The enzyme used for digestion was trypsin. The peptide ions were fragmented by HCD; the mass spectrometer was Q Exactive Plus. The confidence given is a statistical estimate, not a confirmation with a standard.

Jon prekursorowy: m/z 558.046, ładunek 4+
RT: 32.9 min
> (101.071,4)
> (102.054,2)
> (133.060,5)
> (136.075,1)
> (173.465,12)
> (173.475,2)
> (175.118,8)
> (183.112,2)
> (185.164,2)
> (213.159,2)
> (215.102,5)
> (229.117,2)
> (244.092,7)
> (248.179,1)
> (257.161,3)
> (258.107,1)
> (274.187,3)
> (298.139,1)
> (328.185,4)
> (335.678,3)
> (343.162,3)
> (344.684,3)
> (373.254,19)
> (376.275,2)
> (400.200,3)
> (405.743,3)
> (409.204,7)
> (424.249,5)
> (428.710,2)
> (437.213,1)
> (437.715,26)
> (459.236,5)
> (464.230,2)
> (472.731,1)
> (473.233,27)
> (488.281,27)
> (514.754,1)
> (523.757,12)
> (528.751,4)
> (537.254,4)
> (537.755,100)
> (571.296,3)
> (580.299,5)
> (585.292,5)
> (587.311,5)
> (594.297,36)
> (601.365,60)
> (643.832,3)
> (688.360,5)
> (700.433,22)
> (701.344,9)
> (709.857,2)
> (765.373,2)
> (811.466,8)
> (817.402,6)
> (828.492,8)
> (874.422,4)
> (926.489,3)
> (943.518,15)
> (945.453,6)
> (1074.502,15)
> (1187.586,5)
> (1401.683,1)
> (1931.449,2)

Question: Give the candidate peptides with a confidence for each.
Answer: (+229.16)-GHYTEGAELVDQVLDVVR
Assignment confidence: near certain, 99%

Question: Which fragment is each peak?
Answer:
- imm Q, 101.071
- imm E, 102.054
- imm Y, 136.075
- y1+, 175.118
- int(LV-CO), 185.164
- int(LV), 213.159
- int(VD), 215.102
- int(LD), 229.117
- int(DQ), 244.092
- y2-NH3+, 257.161
- int(EGA), 258.107
- y2+, 274.187
- int(LVD), 328.185
- b4-H2O++, 335.678
- int(VDQ), 343.162
- b4++, 344.684
- y3+, 373.254
- b5-H2O++, 400.200
- y7-H2O++, 405.743
- b5++, 409.204
- b2+, 424.249
- b6-H2O++, 428.710
- b6++, 437.715
- b7-H2O++, 464.230
- b7++, 473.233
- y4+, 488.281
- b8-H2O++, 528.751
- b8++, 537.755
- b9-H2O++, 585.292
- b3+, 587.311
- b9++, 594.297
- y5+, 601.365
- b10++, 643.832
- b4+, 688.360
- y6+, 700.433
- b11++, 701.344
- b12++, 765.373
- y7-NH3+, 811.466
- b5+, 817.402
- y7+, 828.492
- b6+, 874.422
- y8-NH3+, 926.489
- y8+, 943.518
- b7+, 945.453
- b8+, 1074.502
- b9+, 1187.586
- b11+, 1401.683

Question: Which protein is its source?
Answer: Tubulin beta chain (CTHT_0041050, G0SA54, Chaetomium thermophilum), residues 104 to 121.

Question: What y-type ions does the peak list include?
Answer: y1, y2, y3, y4, y5, y6, y7 and y8.